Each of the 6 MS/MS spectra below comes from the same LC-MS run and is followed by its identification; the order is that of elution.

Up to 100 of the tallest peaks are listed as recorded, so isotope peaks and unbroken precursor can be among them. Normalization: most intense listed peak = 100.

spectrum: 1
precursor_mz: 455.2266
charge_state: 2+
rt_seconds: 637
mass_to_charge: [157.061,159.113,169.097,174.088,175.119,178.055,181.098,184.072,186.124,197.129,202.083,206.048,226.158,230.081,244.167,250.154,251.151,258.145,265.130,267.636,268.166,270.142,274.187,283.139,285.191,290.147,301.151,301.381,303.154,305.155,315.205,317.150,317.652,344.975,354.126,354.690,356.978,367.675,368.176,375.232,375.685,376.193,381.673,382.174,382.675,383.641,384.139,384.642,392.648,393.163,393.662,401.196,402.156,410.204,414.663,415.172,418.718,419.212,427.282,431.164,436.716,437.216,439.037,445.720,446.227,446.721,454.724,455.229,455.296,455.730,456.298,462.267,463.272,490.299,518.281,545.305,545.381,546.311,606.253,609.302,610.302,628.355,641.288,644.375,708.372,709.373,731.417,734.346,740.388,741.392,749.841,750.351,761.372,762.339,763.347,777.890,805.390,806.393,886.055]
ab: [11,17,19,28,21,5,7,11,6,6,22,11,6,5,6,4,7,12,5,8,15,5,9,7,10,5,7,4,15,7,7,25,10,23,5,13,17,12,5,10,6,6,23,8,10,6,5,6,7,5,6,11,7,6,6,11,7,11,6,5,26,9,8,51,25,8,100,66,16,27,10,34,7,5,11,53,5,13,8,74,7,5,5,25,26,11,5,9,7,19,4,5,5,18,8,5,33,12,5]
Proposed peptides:
* NSVM[Oxidation]STVR (0.99)
Molecular formula: C35H64N12O14S
Precursor mass error: +0.1 ppm
Precursor neutral mass: 908.439 Da
Residues whose order the peaks leave open: N1-S2
Fragment annotation: 609.302: y5, 455.229: prec^2+, 545.305: y5-CH4SO, 462.267: y4, 174.088: a2, 455.730: prec^2+ isotope, 708.372: y6, 644.375: y6-CH4SO, 202.083: b2, 175.119: y1, 354.690: y6^2+, 546.311: y5-CH4SO isotope, 184.072: b2-H2O, 709.373: y6 isotope, 375.232: y3, 274.187: y2, 610.302: y5 isotope, 305.155: y5^2+, 463.272: y4 isotope, 301.151: b3, 283.139: b3-H2O, 431.164: b4-NH3

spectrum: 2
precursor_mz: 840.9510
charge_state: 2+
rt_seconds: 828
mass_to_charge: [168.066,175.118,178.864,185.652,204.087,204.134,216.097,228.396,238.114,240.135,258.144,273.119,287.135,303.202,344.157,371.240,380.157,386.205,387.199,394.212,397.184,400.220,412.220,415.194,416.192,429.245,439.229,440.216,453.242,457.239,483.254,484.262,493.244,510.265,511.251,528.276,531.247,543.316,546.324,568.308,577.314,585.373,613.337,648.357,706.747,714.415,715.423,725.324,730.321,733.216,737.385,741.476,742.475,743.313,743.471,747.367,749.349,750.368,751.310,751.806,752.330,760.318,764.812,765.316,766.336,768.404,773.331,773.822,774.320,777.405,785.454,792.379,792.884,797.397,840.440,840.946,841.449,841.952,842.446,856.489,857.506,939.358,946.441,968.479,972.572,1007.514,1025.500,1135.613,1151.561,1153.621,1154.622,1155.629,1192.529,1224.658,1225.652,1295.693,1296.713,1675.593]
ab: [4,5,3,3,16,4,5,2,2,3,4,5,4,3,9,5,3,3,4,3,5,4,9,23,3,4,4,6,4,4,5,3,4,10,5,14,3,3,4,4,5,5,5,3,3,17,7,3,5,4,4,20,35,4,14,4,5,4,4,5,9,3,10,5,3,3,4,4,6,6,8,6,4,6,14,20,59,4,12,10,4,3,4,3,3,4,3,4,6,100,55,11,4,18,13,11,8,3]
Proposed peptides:
* IGSQAAPAEAAPAKEAAK (0.90)
Molecular formula: C72H121N21O25
Precursor mass error: +1.9 ppm
Precursor neutral mass: 1679.887 Da
Residues whose order the peaks leave open: I1-S3, P7-E9, P12-A13, K14-K18
Fragment annotation: 1153.621: y12, 1154.622: y12 isotope, 840.946: prec^2+, 1224.658: y13, 714.415: y7, 528.276: b6, 1225.652: y13 isotope, 1155.629: y12 2nd isotope, 1295.693: y14, 510.265: b6-H2O, 856.489: y9, 344.157: internal-GSQA, 785.454: y8, 715.423: y7 isotope, 440.216: b5-NH3, 273.119: internal-GSQ, 511.251: b6-NH3, 577.314: y12^2+, 216.097: internal-SQ, 457.239: b5, 400.220: y4-H2O, 429.245: a5, 287.135: internal-SQA, 568.308: y12-H2O^2+, 1135.613: y12-H2O, 439.229: b5-H2O, 546.324: y5, 258.144: b3, 386.205: b4, 240.135: b3-H2O, 648.357: y14^2+

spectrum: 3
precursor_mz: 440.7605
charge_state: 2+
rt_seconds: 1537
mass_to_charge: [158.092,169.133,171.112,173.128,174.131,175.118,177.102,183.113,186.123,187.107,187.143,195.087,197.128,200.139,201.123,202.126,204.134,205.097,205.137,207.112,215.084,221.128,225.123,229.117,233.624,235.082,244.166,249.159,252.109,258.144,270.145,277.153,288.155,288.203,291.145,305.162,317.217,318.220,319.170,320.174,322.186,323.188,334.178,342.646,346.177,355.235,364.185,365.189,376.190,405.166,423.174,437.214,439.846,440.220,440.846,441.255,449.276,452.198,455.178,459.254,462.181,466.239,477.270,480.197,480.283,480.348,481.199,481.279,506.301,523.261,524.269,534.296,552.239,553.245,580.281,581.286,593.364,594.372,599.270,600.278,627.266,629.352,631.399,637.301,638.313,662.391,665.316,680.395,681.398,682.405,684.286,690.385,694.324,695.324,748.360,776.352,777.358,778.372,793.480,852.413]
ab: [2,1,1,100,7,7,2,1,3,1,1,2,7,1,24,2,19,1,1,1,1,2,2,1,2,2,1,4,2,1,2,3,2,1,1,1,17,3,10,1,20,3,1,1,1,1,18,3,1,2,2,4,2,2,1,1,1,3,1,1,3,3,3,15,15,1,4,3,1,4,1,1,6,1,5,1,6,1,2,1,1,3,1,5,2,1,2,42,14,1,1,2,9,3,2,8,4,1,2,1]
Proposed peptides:
* SLSLYLGK (0.99)
Molecular formula: C41H69N9O12
Precursor mass error: -0.1 ppm
Precursor neutral mass: 879.506 Da
Residues whose order the peaks leave open: G7-K8
Fragment annotation: 173.128: a2, 680.395: y6, 201.123: b2, 204.134: y2, 364.185: internal-SLY, 317.217: y3, 480.283: y4, 681.398: y6 isotope, 174.131: a2 isotope, 593.364: y5, 249.159: internal-LY-CO, 186.123: y2-H2O, 318.220: y3 isotope, 277.153: internal-LY, 365.189: internal-SLY isotope, 477.270: internal-LSLY, 270.145: b3-H2O, 288.155: b3, 202.126: b2 isotope, 793.480: y7, 205.137: y2 isotope, 187.107: y2-NH3, 594.372: y5 isotope, 334.178: internal-YLG, 183.113: b2-H2O, 171.112: internal-LG, 682.405: y6 2nd isotope, 662.391: y6-H2O, 346.177: internal-SLY-H2O
Looks chimeric with: HGGGGGGFGGGGFGSR [z=3] - 175.118: y1, 195.087: b2, 252.109: b3, 319.170: y3, 423.174: b6, 466.239: y4, 480.197: b7, 523.261: y5, 580.281: y6, 627.266: b8, 637.301: y7, 684.286: b9, 694.324: y8

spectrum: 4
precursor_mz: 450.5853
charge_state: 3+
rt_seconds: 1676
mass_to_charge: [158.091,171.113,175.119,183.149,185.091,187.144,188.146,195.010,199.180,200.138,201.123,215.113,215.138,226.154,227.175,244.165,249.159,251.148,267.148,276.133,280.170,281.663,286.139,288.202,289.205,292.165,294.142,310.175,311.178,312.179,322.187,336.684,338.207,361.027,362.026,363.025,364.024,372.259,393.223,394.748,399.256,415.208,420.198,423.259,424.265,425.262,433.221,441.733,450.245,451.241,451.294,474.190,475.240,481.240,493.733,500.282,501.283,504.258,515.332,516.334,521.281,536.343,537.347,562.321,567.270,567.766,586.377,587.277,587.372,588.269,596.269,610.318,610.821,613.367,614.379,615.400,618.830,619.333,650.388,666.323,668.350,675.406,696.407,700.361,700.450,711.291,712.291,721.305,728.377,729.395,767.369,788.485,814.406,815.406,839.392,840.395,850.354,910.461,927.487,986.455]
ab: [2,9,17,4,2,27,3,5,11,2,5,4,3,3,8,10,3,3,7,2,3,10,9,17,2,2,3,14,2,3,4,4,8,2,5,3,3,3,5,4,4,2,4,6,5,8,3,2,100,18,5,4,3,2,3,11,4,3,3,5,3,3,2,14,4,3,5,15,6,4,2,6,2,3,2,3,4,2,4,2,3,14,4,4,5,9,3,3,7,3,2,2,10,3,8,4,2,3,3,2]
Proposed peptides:
* LDRSDLNLLYK (0.99)
Molecular formula: C60H100N16O19
Precursor mass error: -0.7 ppm
Precursor neutral mass: 1348.734 Da
Residues whose order the peaks leave open: D2-D5, Y10-K11
Fragment annotation: 587.277: b5, 310.175: y2, 814.406: b7, 610.318: y10-NH3^2+, 423.259: y3, 201.123: a2, 700.361: b6, 618.830: y10^2+, 650.388: y5, 294.142: b5^2+, 815.406: b7 isotope, 536.343: y4, 910.461: b8-NH3, 927.487: b8, 610.821: y10-NH3^2+ isotope, 619.333: y10^2+ isotope, 311.178: y2 isotope, 537.347: y4 isotope, 292.165: y2-H2O

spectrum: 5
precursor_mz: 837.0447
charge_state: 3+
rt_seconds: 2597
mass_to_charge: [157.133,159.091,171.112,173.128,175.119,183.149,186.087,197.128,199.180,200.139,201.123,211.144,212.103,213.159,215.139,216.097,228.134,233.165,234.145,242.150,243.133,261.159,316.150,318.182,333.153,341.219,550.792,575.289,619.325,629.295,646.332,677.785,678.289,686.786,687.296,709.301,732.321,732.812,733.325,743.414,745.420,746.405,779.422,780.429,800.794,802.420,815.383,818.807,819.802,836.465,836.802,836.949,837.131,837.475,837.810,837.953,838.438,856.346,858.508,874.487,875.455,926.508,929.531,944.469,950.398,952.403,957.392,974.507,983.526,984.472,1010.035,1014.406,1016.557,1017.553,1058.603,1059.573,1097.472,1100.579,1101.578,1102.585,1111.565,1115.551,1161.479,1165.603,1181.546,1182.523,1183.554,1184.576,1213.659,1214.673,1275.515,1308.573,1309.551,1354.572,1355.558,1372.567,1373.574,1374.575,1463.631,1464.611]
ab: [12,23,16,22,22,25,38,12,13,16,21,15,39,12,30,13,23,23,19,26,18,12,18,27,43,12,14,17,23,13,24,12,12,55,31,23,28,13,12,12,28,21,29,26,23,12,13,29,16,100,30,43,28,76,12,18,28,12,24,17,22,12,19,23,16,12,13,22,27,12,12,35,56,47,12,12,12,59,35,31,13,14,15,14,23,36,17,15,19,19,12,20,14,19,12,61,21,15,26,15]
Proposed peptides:
* ANFLEALQSYPNFGTM[Oxidation]GSTDDSK (0.99)
Molecular formula: C108H161N27O40S
Precursor mass error: +0.3 ppm
Precursor neutral mass: 2508.112 Da
Residues whose order the peaks leave open: A1-N2, L4-E5, L7-S9, G17-D21, S22-K23
Fragment annotation: 1372.567: y13, 686.786: y13^2+, 333.153: b3, 186.087: b2, 1014.406: y10, 646.332: b6, 709.301: y7, 974.507: b9, 1373.574: y13 isotope, 1308.573: y13-CH4SO, 234.145: y2, 1354.572: y13-H2O, 575.289: b5, 1374.575: y13 2nd isotope, 1161.479: y11, 957.392: y9, 629.295: b6-NH3, 677.785: y13-H2O^2+, 678.289: y13-H2O^2+ isotope, 1097.472: y11-CH4SO, 1275.515: y12, 1355.558: y13-NH3, 856.346: y8

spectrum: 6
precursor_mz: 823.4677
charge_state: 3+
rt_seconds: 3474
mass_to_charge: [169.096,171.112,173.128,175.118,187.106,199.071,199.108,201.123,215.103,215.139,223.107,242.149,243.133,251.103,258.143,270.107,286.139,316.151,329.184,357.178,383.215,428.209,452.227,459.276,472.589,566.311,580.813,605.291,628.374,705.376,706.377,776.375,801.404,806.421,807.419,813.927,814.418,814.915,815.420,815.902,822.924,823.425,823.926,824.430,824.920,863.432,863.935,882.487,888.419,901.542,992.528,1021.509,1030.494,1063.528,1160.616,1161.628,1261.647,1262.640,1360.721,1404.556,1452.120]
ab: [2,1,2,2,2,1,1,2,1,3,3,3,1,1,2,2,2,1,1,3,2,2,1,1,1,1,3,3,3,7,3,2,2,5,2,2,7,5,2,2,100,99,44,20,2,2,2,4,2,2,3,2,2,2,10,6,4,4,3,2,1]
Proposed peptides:
* VDAAVALIELLVTPASVTPASTTTK (0.90)
Molecular formula: C110H190N26O37
Precursor mass error: +1.1 ppm
Precursor neutral mass: 2467.381 Da
Residues whose order the peaks leave open: V1-D2, V5-E9, P14-A15, S16-V17, P19-K25
Fragment annotation: 1160.616: y12, 705.376: y7, 1161.628: y12 isotope, 806.421: y8, 1261.647: y13, 882.487: b9, 1262.640: y13 isotope, 215.139: internal-IE-CO, 992.528: y10, 580.813: y12^2+, 242.149: internal-AAV, 357.178: b4, 706.377: y7 isotope, 1360.721: y14, 201.123: internal-VT, 286.139: b3, 807.419: y8 isotope, 169.096: internal-PA, 258.143: a3, 173.128: internal-VT-CO, 187.106: a2, 199.108: internal-TP, 171.112: internal-AV, 215.103: b2, 243.133: internal-IE

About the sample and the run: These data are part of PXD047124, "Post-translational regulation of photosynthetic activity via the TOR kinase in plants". Sample species: Nicotiana benthamiana. Experimental condition: material: leaf. The peptides come from proteins digested with trypsin. Tandem mass spectra were obtained on Q Exactive by means of HCD fragmentation.